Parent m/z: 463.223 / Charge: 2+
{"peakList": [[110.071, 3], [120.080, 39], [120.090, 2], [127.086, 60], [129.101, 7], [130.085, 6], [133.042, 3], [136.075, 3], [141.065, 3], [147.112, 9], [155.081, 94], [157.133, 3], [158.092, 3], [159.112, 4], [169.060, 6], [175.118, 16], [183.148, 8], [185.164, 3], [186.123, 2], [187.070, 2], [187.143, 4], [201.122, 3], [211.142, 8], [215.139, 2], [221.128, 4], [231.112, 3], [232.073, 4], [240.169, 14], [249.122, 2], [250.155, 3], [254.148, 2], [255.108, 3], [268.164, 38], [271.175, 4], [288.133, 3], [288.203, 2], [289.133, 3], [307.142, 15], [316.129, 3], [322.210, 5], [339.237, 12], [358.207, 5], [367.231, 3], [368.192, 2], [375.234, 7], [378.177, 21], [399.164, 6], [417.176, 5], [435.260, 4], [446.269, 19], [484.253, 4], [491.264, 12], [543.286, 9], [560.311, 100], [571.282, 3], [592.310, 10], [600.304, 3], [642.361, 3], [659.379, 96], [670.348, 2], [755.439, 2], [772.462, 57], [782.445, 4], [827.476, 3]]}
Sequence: EGFTLAC[Carbamidomethyl]K
Confidence: almost certain, 99%
Also possible: -
Formula: C40H64N10O13S
Share of listed intensity explained: 18%
Cleavages seen: 6 of 7
Measured neutral mass: 924.431 Da
Order not shown by the fragments: E1-G2
Peak assignments:
147.112 → y(1)
307.142 → y(2)
378.177 → y(3)
491.264 → y(4)
592.310 → y(5)
187.070 → b(2)
129.101 → y(1)-18
130.085 → y(1)-17
289.133 → y(2)-18
169.060 → b(2)-18
316.129 → b(3)-18
417.176 → b(4)-18
120.080 → F immonium
133.042 → C(cam) immonium
Probable co-eluting peptide: GPLVNASLR, 2+, precursor 463.77. Ions: b(2) 155.081, y(1) 175.118, b(3) 268.164, y(2) 288.203, b(4) 367.231, y(3) 375.234, y(4) 446.269, y(5) 560.311, y(6) 659.379, y(7) 772.462

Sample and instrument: The enzyme used for digestion was trypsin. The peptide ions were fragmented by HCD; the mass spectrometer was Orbitrap Exploris 480.